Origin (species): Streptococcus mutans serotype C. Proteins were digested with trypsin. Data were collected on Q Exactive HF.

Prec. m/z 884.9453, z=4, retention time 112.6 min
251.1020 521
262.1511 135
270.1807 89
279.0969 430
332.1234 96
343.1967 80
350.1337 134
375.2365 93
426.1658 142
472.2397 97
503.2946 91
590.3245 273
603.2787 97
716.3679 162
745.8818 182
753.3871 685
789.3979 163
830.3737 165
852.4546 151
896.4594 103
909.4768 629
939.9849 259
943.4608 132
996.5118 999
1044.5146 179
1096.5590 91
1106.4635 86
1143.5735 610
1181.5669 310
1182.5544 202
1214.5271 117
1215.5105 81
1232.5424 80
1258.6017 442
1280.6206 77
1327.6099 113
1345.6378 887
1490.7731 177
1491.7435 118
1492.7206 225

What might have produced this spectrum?
TQIEMLQEDGSIAELSTLSPLVHTLSGTTHGDR
P(correct): 99%
Also possible: none

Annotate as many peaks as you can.
343.1967 = b(3); 472.2397 = b(4); 603.2787 = b(5); 716.3679 = b(6); 745.8818 = y(14)++; 789.3979 = y(15)++; 830.3737 = y(8); 896.4594 = y(17)++; 939.9849 = y(18)++; 943.4608 = y(9); 996.5118 = y(19)++; 1044.5146 = y(10); 1096.5590 = y(21)++; 1181.5669 = y(11); 1214.5271 = b(11)-H2O; 1215.5105 = b(11)-NH3; 1232.5424 = b(11); 1280.6206 = y(12); 1327.6099 = b(12)-H2O; 1345.6378 = b(12); 1490.7731 = y(14)